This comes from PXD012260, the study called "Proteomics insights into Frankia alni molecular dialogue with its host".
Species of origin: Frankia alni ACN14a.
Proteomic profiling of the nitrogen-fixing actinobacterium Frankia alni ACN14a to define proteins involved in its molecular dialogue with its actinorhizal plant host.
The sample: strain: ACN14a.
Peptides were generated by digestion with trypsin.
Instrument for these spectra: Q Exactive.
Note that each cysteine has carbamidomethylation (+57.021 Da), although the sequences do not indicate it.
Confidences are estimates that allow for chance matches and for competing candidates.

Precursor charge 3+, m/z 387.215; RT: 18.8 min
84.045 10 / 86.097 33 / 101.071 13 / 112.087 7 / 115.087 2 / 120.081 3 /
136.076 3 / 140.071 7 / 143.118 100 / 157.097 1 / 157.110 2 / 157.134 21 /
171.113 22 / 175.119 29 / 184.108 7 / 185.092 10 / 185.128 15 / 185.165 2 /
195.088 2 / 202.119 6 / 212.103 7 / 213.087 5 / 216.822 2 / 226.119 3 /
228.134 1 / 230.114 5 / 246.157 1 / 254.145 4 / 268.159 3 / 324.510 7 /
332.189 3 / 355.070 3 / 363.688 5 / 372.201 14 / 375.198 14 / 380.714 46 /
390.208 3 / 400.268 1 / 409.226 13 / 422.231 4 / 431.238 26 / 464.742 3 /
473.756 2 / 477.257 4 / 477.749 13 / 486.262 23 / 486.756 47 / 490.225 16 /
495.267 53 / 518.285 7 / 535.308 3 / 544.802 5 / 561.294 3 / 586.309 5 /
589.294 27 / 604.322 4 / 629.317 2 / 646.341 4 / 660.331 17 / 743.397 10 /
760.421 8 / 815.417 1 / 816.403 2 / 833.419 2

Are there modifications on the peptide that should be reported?
No reportable modification.

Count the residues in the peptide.
It has 10 residues.

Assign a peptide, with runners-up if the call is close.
{"AVQTPQGFRR": "high, 99%"}

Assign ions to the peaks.
84.045 -> Imm-Q-NH3 | 101.071 -> Imm-Q | 112.087 -> Imm-R-NH3 | 120.081 -> Imm-F | 143.118 -> a2 | 157.110 -> y1-H2O | 171.113 -> b2 | 175.119 -> y1 | 202.119 -> internal QT-CO | 212.103 -> internal QT-H2O | 226.119 -> internal PQ | 228.134 -> internal VQ | 230.114 -> internal QT | 268.159 -> y4^2+ | 332.189 -> y5^2+ | 372.201 -> y6-NH3^2+ | 380.714 -> y6^2+ | 422.231 -> y7-H2O^2+ | 431.238 -> y7^2+ | 486.262 -> y8-H2O^2+ | 486.756 -> y8-NH3^2+ | 495.267 -> y8^2+ | 518.285 -> y4-NH3 | 535.308 -> y4 | 544.802 -> y9^2+ | 586.309 -> internal PQGFR | 646.341 -> y5-NH3 | 743.397 -> y6-NH3 | 760.421 -> y6